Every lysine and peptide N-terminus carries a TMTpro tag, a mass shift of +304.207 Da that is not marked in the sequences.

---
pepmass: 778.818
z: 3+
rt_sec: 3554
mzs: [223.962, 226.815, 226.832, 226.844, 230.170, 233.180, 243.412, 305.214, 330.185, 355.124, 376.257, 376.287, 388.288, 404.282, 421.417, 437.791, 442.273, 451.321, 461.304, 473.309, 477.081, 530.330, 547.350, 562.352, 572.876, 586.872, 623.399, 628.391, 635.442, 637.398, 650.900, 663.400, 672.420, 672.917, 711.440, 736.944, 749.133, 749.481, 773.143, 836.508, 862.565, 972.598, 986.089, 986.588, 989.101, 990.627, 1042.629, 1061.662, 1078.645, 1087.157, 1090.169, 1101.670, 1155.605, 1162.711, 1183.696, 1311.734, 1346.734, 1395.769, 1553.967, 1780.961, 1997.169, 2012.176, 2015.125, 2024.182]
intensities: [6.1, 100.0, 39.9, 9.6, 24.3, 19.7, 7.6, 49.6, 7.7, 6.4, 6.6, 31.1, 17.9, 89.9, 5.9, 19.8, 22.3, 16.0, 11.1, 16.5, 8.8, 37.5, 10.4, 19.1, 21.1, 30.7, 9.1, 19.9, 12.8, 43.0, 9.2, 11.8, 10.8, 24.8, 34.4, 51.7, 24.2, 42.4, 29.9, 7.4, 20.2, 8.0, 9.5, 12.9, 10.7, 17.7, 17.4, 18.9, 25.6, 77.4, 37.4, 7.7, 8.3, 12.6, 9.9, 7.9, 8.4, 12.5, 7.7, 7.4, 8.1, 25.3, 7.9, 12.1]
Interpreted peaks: 635.442 y3+ | 749.481 y4+ | 862.565 y5+ | 990.627 y6+ | 1061.662 y7+ | 1162.711 y8+ | 442.273 b1+ | 437.791 b2++ | 473.309 b3++ | 530.330 b4++ | 586.872 b5++ | 637.398 b6++ | 672.917 b7++ | 736.944 b8++ | 1042.629 b4-NH3+ | 628.391 b6-H2O++ | 773.143 precursor-NH3+++ | 305.214 whole tag
Interpretation: HKANLTAQINKLA
Confidence in the match: 99%
Modified residues: only the fixed ones; Elemental formula: C86[13C]21H183N23[15N]6O27; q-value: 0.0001; Order not fixed by the main ion series: K11-A13

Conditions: Cleavage enzyme: trypsin. Mass spectrometer: Orbitrap Fusion Lumos.